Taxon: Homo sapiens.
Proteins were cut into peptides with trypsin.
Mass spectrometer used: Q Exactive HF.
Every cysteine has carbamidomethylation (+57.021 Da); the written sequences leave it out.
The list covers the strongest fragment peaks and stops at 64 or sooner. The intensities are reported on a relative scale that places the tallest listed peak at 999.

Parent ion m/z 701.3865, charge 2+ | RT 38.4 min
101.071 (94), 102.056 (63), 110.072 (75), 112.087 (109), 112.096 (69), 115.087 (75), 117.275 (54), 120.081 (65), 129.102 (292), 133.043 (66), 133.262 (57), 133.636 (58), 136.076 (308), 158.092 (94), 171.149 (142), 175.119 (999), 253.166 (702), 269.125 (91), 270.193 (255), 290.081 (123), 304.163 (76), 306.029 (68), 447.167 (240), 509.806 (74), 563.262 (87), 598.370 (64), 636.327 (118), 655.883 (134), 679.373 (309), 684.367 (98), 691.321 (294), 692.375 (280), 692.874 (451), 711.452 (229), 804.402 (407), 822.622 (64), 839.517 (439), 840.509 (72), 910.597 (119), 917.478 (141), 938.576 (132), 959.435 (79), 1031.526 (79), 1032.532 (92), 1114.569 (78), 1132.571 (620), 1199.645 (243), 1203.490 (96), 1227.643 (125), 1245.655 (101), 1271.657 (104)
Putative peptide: IRTNLLQVCER
Estimated confidence: near certain
Theoretical neutral mass: 1400.7558 Da
Mass error: +1.9 ppm
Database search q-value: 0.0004
Taxon: Homo sapiens
Observed mass: 1400.758 Da
Peaks accounted for:
y1	175.119
y2	304.163
y4	563.262
y5	691.321
y6	804.402
y7	917.478
y8	1031.526
y9	1132.571
b2	270.193
b5	598.370
b6	711.452
b7	839.517
b8	938.576
b10	1227.643
y1-NH3	158.092
y3-NH3	447.167
y9-H2O	1114.569
y10-NH3	1271.657
y10-NH3(2+)	636.327
b2-NH3	253.166
prec-H2O(2+)	692.375
prec-NH3(2+)	692.874
internal-CE	290.081
imm. Q	101.071
imm. E	102.056
imm. R-NH3	112.087
imm. C(cam)	133.043
y8 isotope	1032.532